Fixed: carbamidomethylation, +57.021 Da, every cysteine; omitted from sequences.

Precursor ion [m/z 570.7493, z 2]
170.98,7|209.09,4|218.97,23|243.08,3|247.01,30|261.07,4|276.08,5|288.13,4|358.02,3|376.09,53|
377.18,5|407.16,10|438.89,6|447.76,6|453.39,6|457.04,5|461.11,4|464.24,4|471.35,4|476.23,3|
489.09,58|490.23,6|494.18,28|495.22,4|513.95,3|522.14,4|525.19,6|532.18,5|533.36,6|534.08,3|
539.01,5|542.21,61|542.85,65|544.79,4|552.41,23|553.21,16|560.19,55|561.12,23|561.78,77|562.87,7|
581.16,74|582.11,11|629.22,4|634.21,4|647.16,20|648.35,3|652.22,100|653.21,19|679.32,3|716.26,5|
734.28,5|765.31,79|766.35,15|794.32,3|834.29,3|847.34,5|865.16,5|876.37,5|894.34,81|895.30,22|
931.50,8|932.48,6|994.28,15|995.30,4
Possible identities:
* MEDLASSMEK - 0.40
* MELDASSMEK - 0.30
The order of two neighbouring residues is in doubt.
Peak identities, assuming the first: 243.08 is b2-H2O, 261.07 is b2, 276.08 is y2, 358.02 is b3-H2O, 376.09 is b3, 377.18 is b3 iso1, 407.16 is y3, 461.11 is a4, 476.23 is y4-H2O, 489.09 is b4, 490.23 is b4 iso1, 494.18 is y4, 495.22 is y4 iso1, 532.18 is a5, 542.21 is b5-H2O, 560.19 is b5, 561.12 is b5 iso1, 561.78 is parent-H2O^2, 581.16 is y5, 582.11 is y5 iso1, 629.22 is b6-H2O, 634.21 is y6-H2O, 647.16 is b6, 648.35 is b6 iso1, 652.22 is y6, 653.21 is y6 iso1, 716.26 is b7-H2O, 734.28 is b7, 765.31 is y7, 766.35 is y7 iso1, 847.34 is b8-H2O, 994.28 is b9, 995.30 is b9 iso1

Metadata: Conditions of this sample: run type: standard; material: synthetic tryptic peptide pool. Instrument used: Orbitrap Fusion ETD. Fragmentation used: CID. Fragment m/z values are accurate only to about 0.5. Origin: chemical peptide synthesis.